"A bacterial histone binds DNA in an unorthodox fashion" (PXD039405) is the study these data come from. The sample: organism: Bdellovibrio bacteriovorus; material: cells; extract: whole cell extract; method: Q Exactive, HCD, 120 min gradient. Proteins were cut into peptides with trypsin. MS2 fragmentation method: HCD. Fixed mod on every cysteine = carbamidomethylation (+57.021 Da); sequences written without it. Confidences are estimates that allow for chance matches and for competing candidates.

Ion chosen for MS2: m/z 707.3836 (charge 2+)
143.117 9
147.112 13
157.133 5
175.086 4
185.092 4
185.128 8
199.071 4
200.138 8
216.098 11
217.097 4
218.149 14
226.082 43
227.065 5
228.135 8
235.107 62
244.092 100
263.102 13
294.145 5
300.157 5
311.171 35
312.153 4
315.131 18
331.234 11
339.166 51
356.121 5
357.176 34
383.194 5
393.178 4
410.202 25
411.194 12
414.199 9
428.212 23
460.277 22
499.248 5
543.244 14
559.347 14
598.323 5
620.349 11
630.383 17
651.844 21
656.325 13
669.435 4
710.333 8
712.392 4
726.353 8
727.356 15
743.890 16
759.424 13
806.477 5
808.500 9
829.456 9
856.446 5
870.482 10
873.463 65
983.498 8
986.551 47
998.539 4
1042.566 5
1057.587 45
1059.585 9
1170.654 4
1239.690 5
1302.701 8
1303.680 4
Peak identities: 147.112 (y1 +K); 218.149 (y2 +A); 331.234 (y3 +I); 460.277 (y4 +E); 559.347 (y5 +V); 630.383 (y6 +A); 759.424 (y7 +E); 873.463 (y8 +N); 986.551 (y9 +I); 1057.587 (y10 +A); 1170.654 (y11 +I); 244.092 (b2 +EN); 357.176 (b3 +I); 428.212 (b4 +A); 200.138 (y2-H2O); 856.446 (y8-NH3); 226.082 (b2-H2O); 227.065 (b2-NH3); 339.166 (b3-H2O); 410.202 (b4-H2O); 216.098 (a2); 157.133 (internal IA-CO); 185.128 (internal IA); 228.135 (internal NI); 300.157 (internal EAV); 315.131 (internal NEA); 414.199 (internal NEAV)
Call: ENIAINEAVEIAK
Probability correct: 99%
Mass error: +1.1 ppm; Matched intensity: 63%; Bonds covered: 11 of 12; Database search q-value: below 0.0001; Species: Bdellovibrio bacteriovorus; Measured neutral mass: 1412.753 Da